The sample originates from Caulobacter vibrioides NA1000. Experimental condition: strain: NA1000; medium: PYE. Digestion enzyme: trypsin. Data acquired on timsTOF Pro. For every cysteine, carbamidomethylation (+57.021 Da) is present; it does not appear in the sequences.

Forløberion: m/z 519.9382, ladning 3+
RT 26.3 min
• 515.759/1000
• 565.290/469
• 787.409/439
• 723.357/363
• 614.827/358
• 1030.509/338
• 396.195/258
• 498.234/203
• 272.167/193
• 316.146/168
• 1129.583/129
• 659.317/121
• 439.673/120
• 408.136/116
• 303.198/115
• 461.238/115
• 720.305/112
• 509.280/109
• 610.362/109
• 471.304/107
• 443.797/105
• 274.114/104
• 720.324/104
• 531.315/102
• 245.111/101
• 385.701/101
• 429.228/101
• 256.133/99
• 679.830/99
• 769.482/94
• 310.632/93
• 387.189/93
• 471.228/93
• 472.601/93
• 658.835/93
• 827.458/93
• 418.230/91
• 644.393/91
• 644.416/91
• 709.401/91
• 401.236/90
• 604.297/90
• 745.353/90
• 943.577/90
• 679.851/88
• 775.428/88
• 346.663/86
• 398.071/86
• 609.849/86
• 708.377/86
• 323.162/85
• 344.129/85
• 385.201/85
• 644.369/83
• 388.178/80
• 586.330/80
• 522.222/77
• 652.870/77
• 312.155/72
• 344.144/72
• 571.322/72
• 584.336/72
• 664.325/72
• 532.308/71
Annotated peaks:
515.759 → y(9)^2
565.290 → y(10)^2
787.409 → y(7)
614.827 → y(11)^2
1030.509 → y(9)
272.167 → y(2)
1129.583 → y(10)
471.304 → y(4)
429.228 → b(4)
385.201 → y(7)-H2O^2
586.330 → y(5)
312.155 → b(3)-H2O
Peptide call: ISEVVGWSNDAKPR, probability 99%
Mods: none
Precursor error: -1.2 ppm
Bond coverage: 7 of 13
Observed mass: 1556.793 Da